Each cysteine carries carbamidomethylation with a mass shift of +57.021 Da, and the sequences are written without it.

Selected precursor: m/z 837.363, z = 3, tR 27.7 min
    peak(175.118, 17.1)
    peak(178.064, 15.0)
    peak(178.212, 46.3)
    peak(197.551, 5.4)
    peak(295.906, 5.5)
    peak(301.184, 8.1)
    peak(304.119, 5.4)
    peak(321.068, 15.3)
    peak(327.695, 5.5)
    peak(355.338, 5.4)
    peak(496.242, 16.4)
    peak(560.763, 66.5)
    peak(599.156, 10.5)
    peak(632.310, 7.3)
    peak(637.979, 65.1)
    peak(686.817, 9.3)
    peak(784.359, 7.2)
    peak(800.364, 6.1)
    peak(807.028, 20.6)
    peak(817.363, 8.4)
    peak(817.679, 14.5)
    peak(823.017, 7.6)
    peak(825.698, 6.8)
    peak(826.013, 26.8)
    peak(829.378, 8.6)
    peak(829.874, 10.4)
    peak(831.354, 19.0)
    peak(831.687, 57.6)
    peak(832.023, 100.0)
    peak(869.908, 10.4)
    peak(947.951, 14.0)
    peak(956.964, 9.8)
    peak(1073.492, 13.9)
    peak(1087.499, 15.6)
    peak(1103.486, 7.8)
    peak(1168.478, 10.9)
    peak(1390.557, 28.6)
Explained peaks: 175.118 [y1+ +R]; 301.184 [y5++]; 496.242 [y8++ +TCE]; 560.763 [y9++ +E]; 686.817 [y11++ +HD]; 800.364 [y13++ +IN]; 321.068 [b2+ +CC]; 599.156 [b4+ +YD]; 1390.557 [b11+]; 1168.478 [b19++]; 1103.486 [y9-NH3+]; 869.908 [y14-NH3++]; 947.951 [y16-NH3++]; 831.354 [precursor-H2O+++]; 831.687 [precursor-NH3+++]; 832.023 [precursor-NH3+++ M+1]
Candidate sequences: {"CCYDGVRINHDETCEQRAAR": 0.90}
Chemical formula: C98H156N36O36S3
Calculated mass: 2509.0645 Da
Bonds covered: 8 of 19
Neutral mass: 2509.067 Da
Stretches of unproven order: Y3-D4, G5-R7, I8-N9, H10-D11, T13-E15, Q16-A19

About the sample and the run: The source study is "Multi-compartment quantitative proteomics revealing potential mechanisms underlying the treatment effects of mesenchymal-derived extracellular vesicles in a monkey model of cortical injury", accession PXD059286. The sample was taken from Macaca mulatta. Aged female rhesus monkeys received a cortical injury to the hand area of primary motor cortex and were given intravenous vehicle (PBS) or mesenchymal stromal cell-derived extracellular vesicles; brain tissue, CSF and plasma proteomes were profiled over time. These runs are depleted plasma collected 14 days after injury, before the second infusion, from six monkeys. Proteolysis was carried out with trypsin. Recorded with HCD fragmentation (instrument: Orbitrap Fusion Lumos).